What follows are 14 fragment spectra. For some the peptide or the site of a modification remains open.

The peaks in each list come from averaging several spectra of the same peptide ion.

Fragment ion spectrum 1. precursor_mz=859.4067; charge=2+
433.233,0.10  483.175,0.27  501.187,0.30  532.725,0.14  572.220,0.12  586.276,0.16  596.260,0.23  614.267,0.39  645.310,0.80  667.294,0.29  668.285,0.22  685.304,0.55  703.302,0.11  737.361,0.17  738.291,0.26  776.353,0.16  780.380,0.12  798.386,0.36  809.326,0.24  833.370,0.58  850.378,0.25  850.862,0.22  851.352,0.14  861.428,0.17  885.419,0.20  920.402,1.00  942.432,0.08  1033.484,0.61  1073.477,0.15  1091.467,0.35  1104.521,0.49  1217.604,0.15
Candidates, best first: {"EDQGALALSGMPDAQSK": "99%"}
Mods: none
Calculated monoisotopic mass: 1716.7989 Da
Ion assignments: y9 (920.402), y6 (645.310), y10 (1033.484), y8 (833.370), b7 (685.304), y11 (1104.521), b6 (614.267), b8 (798.386), b5 (501.187), b7-H2O (667.294), b5-H2O (483.175), b6-H2O (596.260), b7-NH3 (668.285), b9 (885.419), y15(2+) (737.361), y7 (776.353), a6 (586.276), b11 (1073.477), y12 (1217.604), b8-H2O (780.380), y4 (433.233), b10 (942.432)

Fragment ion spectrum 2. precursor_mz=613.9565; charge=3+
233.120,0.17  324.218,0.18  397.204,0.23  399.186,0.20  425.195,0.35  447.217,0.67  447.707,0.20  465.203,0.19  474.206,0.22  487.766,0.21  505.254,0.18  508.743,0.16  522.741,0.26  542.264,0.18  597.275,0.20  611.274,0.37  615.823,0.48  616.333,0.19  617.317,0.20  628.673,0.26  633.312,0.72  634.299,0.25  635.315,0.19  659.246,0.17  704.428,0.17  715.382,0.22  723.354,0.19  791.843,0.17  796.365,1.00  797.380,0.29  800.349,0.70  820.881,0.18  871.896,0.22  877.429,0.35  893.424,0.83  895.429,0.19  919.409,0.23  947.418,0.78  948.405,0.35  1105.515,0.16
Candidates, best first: {"GLHFTEDFPYLEESR": "90%"}
Mods: none
Calculated monoisotopic mass: 1838.8475 Da
Ion assignments: y6 (796.365), y7 (893.424), b8 (947.418), y5 (633.312), b7 (800.349), y7(2+) (447.217), b8 13C (948.405), y6 13C (797.380), b9(2+) (522.741), a8 (919.409), b8(2+) (474.206), b8-H2O(2+) (465.203)

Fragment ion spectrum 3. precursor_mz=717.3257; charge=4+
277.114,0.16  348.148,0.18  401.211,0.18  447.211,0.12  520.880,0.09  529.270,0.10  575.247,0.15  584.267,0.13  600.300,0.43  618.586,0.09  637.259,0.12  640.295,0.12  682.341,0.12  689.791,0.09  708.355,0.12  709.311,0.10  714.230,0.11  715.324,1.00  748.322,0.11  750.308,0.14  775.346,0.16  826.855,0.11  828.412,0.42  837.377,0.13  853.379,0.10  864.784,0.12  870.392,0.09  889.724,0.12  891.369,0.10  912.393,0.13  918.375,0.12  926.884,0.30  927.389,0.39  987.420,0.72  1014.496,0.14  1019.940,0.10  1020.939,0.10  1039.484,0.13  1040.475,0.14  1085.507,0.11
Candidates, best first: {"GGSGTDGGEAAERPHEC[Carbamidomethyl]LAWLDAQPER": "90%"}
Mods: carbamidomethylation on C17
Calculated monoisotopic mass: 2865.2736 Da
Ion assignments: y6 (715.324), y5 (600.300), y7 (828.412), b19(2+) 13C (927.389), b19(2+) (926.884), y3 (401.211), y8 (1014.496), y17(2+) (1039.484), b19-NH3(2+) (918.375), y9 (1085.507), b18(2+) (891.369), b20(2+) (1019.940), y4 (529.270)

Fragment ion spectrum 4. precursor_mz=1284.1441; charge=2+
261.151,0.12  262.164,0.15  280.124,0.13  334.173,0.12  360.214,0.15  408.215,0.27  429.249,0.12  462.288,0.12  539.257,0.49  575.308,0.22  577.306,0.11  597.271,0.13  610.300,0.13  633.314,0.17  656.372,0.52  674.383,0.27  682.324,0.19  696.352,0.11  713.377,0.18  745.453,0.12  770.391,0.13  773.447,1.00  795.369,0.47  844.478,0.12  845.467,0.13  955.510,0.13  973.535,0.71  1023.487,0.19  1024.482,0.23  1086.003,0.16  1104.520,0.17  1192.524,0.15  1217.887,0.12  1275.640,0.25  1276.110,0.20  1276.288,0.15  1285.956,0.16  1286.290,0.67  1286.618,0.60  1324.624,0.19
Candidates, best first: {"FLVQSVVAENGVTAQ[Deamidated]DINAAMFNK": "65%", "FLVQSVVAEN[Deamidated]GVTAQDINAAMFNK": "35%"}
Ion assignments under the best match: b7 (773.447), b9 (973.535), b6-H2O (656.372), y4 (539.257), y7 (795.369), y3 (408.215), b6 (674.383), prec-NH3(2+) (1275.640), y9 13C (1024.482), b5 (575.308), y12 (1324.624), y9 (1023.487), y21(2+) (1104.520), b3 (360.214), b9-H2O (955.510), y5 (610.300), b8 13C (845.467), a7 (745.453), b2 (261.151), b8 (844.478)

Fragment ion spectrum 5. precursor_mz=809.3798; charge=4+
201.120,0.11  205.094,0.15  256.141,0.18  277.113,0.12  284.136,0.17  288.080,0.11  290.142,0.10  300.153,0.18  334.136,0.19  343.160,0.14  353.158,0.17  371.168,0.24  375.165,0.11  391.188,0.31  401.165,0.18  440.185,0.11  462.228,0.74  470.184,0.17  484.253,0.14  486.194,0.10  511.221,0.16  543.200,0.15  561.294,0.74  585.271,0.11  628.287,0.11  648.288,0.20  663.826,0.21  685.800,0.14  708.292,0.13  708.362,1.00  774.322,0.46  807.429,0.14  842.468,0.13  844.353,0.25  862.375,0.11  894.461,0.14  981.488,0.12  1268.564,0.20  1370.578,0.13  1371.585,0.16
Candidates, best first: {"GFEAGGSHTPSNIDPWSIIGDDSSVFVATDR": "90%"}
Mods: none
Calculated monoisotopic mass: 3233.4901 Da
Ion assignments: y6 (708.362), y5 (561.294), y4 (462.228), y3 (391.188), b9 (844.353), int PWS (371.168), y12 (1268.564), b3 (334.136), int PW-CO (256.141), int IGDD (401.165), int PWS-H2O (353.158), int PW (284.136), b14 13C (1371.585), b2 (205.094), int PWSI (484.253), int NID (343.160), y7 (807.429), y8 (894.461), b14(2+) (685.800), b14 (1370.578), int FE (277.113), y9 (981.488), b13(2+) (628.287), int GDD (288.080), int SI (201.120), b17-NH3(2+) (862.375), int DPWS (486.194), y2 (290.142)

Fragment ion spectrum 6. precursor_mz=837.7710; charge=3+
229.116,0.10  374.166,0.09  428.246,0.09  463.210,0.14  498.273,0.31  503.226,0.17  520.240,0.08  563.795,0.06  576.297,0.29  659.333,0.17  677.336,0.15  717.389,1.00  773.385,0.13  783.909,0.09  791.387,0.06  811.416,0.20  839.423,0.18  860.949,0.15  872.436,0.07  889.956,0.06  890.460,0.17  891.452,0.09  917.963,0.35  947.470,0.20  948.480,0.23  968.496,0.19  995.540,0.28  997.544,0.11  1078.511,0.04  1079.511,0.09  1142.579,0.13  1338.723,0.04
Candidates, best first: {"EVYALTGGVGMPPLMPTIEASHLK": "90%"}
Mods: none
Calculated monoisotopic mass: 2510.2913 Da
Ion assignments: y13(2+) (717.389), y18(2+) (917.963), y9(2+) (498.273), b5 (576.297), y9 (995.540), b10 13C (948.480), y15(2+) (811.416), b10 (947.470), y19(2+) (968.496), b9 (890.460), b6-H2O (659.333), y16(2+) (860.949), b6 (677.336), b4 (463.210), b2 (229.116), b9 13C (891.452), b3-H2O (374.166), b9-H2O (872.436), b8 (791.387), y10(2+) (563.795), b11 (1078.511)

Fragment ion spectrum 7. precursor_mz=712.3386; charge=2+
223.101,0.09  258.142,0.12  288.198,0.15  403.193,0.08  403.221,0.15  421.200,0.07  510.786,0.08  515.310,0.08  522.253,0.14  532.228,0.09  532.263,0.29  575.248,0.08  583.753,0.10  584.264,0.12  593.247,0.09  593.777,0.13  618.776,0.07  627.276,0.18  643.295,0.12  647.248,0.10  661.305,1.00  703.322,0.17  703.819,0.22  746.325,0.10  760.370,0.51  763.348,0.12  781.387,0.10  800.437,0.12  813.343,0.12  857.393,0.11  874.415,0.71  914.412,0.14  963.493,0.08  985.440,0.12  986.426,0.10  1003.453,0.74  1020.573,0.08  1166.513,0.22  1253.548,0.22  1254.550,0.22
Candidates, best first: {"GLSYENVEEDLR": "99%"}
Mods: none
Calculated monoisotopic mass: 1422.6627 Da
Ion assignments: y5 (661.305), y8 (1003.453), y7 (874.415), y6 (760.370), y4 (532.263), y10 13C (1254.550), y9 (1166.513), prec-NH3(2+) (703.819), y10 (1253.548), y10(2+) (627.276), prec-H2O(2+) (703.322), y2 (288.198), y3 (403.221), y9(2+) 13C (584.264), y5-H2O (643.295), b7 (763.348), y8-H2O (985.440), b3 (258.142), y7-NH3 (857.393), b7-NH3 (746.325), y8-NH3 (986.426), b6-NH3 (647.248), y9(2+) (583.753), b5-H2O (532.228), y9-NH3(2+) (575.248), b4-H2O (403.193), b4 (421.200)

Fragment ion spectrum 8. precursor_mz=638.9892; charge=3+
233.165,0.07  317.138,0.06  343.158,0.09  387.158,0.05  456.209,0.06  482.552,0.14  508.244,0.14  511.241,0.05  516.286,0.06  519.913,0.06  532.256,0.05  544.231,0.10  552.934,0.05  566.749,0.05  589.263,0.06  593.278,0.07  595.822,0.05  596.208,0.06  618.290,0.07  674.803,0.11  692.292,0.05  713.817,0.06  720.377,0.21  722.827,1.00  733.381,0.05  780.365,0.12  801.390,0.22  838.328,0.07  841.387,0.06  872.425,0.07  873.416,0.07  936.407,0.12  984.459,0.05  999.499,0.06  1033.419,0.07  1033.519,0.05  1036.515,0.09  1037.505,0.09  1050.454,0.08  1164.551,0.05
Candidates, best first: {"FIPLPAGSEMAGHVAFDR": "90%"}
Mods: none
Calculated monoisotopic mass: 1913.9458 Da
Ion assignments: y14(2+) (722.827), y7 (801.390), y4 (508.244), y8 13C (873.416), y8 (872.425), y14-H2O(2+) (713.817), y15(3+) (519.913)

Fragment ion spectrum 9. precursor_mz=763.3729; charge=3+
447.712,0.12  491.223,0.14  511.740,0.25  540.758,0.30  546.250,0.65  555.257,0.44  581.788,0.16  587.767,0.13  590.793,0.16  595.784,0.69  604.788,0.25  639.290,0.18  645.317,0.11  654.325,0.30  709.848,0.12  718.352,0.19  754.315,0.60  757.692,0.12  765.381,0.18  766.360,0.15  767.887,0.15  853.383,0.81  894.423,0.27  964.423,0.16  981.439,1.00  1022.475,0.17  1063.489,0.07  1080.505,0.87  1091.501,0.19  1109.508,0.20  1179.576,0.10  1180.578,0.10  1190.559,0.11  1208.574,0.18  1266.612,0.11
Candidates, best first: {"GLLHTEDQQSVVQVDESEFK": "90%"}
Mods: none
Calculated monoisotopic mass: 2287.0968 Da
Ion assignments: y8 (981.439), y9 (1080.505), y7 (853.383), b11-H2O(2+) (595.784), b10-H2O(2+) (546.250), y6 (754.315), b10(2+) (555.257), y9(2+) (540.758), b12(2+) (654.325), b8 (894.423), b11(2+) (604.788), b9(2+) (511.740), b10 (1109.508), b13(2+) (718.352), b10-H2O (1091.501), y5 (639.290), b11 (1208.574), b9 (1022.475), b7 (766.360), b14(2+) (767.887), y8(2+) (491.223), b8(2+) (447.712), prec-NH3(3+) (757.692), y11 (1266.612), b11-H2O (1190.559), b12-H2O(2+) (645.317), a11 (1180.578), y10 (1179.576), y9-NH3 (1063.489)

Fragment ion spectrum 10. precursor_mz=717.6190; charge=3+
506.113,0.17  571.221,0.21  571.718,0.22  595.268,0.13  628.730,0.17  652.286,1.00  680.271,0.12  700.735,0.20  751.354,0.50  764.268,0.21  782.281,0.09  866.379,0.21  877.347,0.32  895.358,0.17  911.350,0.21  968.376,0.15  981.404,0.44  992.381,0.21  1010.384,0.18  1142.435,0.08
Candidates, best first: {"ESNPHC[Carbamidomethyl]GIDC[Carbamidomethyl]N[Deamidated]DVGTTDMK": "90%"}
Mods: carbamidomethylation on C6, carbamidomethylation on C10 and deamidation on N11
Calculated monoisotopic mass: 2149.8351 Da
Ion assignments: y6 (652.286), y7 (751.354), y9 (981.404), b8-H2O (877.347), y10(2+) 13C (571.718), b9-H2O (992.381), y10(2+) (571.221), b7-H2O (764.268), y8 (866.379), b12(2+) (700.735), b9 (1010.384), y11(2+) (628.730), int DC[Carbamidomethyl]N[Deamidated]D (506.113), b8 (895.358), y5 (595.268), int PHC[Carbamidomethyl]GID (680.271), b7 (782.281)

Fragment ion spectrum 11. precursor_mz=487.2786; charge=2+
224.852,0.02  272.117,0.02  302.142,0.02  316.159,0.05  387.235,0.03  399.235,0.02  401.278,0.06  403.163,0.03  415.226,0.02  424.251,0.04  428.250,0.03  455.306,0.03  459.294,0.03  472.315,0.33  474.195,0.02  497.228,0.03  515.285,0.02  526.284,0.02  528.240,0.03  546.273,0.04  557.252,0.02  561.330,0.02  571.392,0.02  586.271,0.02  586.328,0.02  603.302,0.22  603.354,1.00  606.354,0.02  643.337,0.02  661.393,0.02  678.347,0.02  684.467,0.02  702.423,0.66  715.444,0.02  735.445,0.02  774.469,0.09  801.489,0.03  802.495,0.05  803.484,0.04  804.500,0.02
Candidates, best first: {"GDVVMALLR": "99%"}
Mods: none
Calculated monoisotopic mass: 972.5426 Da
Ion assignments: y5 (603.354), y6 (702.423), y4 (472.315), y3 (401.278), int MAL (316.159), y7 (801.489), int VMAL (415.226), b3 (272.117), y5-NH3 (586.328)

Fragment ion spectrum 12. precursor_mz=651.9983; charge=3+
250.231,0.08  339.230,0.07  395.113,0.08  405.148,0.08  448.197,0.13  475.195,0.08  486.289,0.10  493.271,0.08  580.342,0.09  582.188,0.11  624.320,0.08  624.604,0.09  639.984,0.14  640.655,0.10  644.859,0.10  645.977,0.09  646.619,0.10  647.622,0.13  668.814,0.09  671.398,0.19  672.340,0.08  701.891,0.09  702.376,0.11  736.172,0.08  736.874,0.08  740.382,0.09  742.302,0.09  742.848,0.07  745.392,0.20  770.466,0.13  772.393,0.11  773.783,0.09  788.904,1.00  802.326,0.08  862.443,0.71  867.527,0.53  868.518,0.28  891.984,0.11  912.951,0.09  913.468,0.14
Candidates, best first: {"ETFSSDEYKPVGEPIKK": "99%"}
Mods: none
Calculated monoisotopic mass: 1952.9731 Da
Ion assignments: y14(2+) (788.904), y15(2+) (862.443), y8 (867.527), y8 13C (868.518), y13(2+) (745.392), y6 (671.398), y16(2+) 13C (913.468), y7 (770.466), y16(2+) (912.951), prec-H2O(3+) (645.977), y12(2+) (701.891), y13-NH3(2+) (736.874), int PIK (339.230)

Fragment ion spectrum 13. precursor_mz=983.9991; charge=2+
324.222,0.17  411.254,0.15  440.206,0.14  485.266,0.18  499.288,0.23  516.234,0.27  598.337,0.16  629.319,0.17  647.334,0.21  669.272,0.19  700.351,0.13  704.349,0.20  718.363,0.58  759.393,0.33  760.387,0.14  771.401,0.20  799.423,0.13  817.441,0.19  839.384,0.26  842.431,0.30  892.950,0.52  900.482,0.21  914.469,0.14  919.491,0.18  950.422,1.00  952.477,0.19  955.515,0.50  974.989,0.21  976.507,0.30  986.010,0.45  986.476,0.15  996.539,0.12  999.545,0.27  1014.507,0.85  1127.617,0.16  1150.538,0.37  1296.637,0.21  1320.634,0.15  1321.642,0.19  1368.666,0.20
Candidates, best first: {"EGFLSLAVTVPDGYHFSK": "90%"}
Mods: none
Calculated monoisotopic mass: 1965.9836 Da
Ion assignments: y8 (950.422), b7 (718.363), y10 (1150.538), b10-H2O (999.545), b5-H2O (516.234), b9-H2O (900.482), b6 (647.334), prec-H2O(2+) (974.989), y12 13C (1321.642), b8 (817.441), y17(2+) (919.491), b6-H2O (629.319), y12 (1320.634), b8-H2O (799.423), b7-H2O (700.351)

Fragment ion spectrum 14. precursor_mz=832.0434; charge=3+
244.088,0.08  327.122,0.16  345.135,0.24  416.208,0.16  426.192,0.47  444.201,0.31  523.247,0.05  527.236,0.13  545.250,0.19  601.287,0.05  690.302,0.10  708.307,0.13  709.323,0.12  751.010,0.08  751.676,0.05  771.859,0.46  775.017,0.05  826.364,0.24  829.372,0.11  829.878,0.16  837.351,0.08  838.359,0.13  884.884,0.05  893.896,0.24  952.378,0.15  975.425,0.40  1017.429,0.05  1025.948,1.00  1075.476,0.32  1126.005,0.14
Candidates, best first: {"GDATVTYEDPHAASAAVEWFDNK": "90%"}
Mods: none
Calculated monoisotopic mass: 2493.1084 Da
Ion assignments: y18(2+) (1025.948), b5-H2O (426.192), y14(2+) (771.859), y17(2+) (975.425), y19(2+) (1075.476), b5 (444.201), y16(2+) (893.896), prec-NH3(3+) (826.364), b4 (345.135), b6 (545.250), b4-H2O (327.122), y15(2+) 13C (829.878), a5 (416.208), b9 (952.378), y20(2+) (1126.005), y6 (838.359), b6-H2O (527.236), b7 (708.307), y5 (709.323), y15(2+) (829.372), b7-H2O (690.302), b8 (837.351), y20(3+) (751.010), b3 (244.088), y16-H2O(2+) (884.884), y18-NH3(2+) (1017.429), y4 (523.247)

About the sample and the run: Biological source: Zea mays. Ion dissociation was performed by CID.